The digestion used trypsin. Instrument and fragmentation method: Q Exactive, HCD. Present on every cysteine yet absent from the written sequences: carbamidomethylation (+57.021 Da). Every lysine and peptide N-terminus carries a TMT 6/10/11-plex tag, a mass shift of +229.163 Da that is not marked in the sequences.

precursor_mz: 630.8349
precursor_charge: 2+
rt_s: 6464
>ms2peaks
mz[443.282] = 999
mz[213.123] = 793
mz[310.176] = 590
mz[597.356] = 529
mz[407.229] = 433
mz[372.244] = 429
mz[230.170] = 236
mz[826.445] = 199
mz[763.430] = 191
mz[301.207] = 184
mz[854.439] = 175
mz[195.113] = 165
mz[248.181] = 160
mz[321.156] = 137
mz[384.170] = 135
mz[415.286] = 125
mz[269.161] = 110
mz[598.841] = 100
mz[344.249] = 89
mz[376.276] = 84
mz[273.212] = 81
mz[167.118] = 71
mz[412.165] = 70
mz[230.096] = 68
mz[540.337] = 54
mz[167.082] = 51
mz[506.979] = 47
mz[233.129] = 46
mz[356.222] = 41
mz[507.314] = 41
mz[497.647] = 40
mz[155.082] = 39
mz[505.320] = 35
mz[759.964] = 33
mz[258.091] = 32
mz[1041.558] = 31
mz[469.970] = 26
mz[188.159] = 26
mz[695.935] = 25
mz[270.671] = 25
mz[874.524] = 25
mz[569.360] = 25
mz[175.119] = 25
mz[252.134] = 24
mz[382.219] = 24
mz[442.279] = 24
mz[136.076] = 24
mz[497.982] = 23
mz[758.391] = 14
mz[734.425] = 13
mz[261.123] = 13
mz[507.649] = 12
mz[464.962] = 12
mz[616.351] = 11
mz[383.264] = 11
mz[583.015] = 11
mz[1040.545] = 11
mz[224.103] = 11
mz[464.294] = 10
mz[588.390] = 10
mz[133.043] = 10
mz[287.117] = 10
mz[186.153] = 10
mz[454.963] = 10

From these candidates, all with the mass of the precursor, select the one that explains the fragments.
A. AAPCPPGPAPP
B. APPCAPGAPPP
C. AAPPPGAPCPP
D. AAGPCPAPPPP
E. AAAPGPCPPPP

Option E.

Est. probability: 99%
Interpreted peaks:
mz,ion
213.12,y2
310.18,y3
407.23,y4
301.21,b1
372.24,b2
443.28,b3
540.34,b4
597.36,b5
854.44,b7
195.11,y2-H2O
273.21,a1
344.25,a2
415.29,a3
569.36,a5
826.45,a7
155.08,internal-PG
230.10,internal-PC-CO
252.13,internal-PGP
258.09,internal-PC
412.17,internal-PGPC
133.04,immonium C(cam)
230.17,whole tag